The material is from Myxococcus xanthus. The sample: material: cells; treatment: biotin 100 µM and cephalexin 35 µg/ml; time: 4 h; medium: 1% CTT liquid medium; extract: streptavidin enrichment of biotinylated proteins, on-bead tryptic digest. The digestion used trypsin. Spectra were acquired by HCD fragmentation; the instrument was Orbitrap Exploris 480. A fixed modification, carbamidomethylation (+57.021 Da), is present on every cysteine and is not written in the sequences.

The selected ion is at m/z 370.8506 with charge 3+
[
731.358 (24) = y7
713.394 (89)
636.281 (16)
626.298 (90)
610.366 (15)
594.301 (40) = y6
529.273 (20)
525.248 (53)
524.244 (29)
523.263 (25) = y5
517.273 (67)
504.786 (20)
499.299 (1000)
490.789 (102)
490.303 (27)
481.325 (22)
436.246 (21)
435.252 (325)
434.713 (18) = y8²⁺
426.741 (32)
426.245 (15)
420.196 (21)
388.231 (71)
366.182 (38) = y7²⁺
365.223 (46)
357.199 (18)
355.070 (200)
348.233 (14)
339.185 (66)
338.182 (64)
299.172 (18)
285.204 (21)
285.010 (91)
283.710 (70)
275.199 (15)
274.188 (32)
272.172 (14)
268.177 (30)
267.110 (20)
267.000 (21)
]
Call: IEHHASFGGR [very likely]
Chemical formula: C48H71N17O14 | Precursor error: -6.0 ppm | Order not fixed by the main ion series: I1-E2, S6-R10